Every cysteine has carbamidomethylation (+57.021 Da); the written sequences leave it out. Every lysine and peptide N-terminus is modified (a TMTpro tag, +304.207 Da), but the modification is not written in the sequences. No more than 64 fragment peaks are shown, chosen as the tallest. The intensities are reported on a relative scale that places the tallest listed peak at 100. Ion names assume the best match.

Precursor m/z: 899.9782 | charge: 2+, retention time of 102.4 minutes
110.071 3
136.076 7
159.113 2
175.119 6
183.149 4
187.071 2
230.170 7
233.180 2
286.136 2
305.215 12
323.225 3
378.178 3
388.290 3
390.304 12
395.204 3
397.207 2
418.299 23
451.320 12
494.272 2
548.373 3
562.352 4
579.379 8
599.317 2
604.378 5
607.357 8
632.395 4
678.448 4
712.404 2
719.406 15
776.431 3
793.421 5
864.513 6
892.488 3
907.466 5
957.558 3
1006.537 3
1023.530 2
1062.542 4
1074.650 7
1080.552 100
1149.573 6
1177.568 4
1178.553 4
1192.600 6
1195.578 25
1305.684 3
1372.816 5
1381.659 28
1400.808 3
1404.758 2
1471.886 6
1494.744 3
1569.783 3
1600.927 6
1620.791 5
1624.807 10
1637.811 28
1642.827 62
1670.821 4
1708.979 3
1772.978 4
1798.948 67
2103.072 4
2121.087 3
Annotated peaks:
136.08  Y immonium
175.12  y1
187.07  GE internal
305.22  whole tag
378.18  y3-NH3
390.30  a1
395.20  y3
418.30  b1
494.27  y4
604.38  b2
607.36  y5
719.41  b3
776.43  b4
793.42  y7
892.49  y8
907.47  b5
1006.54  b6
1023.53  y9
1062.54  y10-H2O
1080.55  y10
1177.57  y11-H2O
1178.55  y11-NH3
1192.60  b8
1195.58  y11
1305.68  b9
1381.66  y12
1404.76  b10
1798.95  p
Ranking:
1. IWN[Deamidated]GMVGELVYGR (secure, 99%)
Modifications: deamidation on N3 | Monoisotopic mass: 1797.9408 Da | Explained intensity: 60% | Cleavages seen: 10 of 12 | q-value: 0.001 | From protein: Glutamate receptor 3 (Gria3, P19492) | Protein positions: 483-495 | Stretches of unproven order: G7-E8, Y11-G12

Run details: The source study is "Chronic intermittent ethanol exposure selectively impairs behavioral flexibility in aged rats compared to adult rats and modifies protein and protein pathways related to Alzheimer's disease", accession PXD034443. Species: Rattus norvegicus. Conditions of this sample: material: hippocampus; time: young adult (8 weeks old at start); tmt mix: ethanol gavage and water gavage rats; fraction: 9. The proteins were cleaved with trypsin. For these measurements the instrument was Q Exactive HF.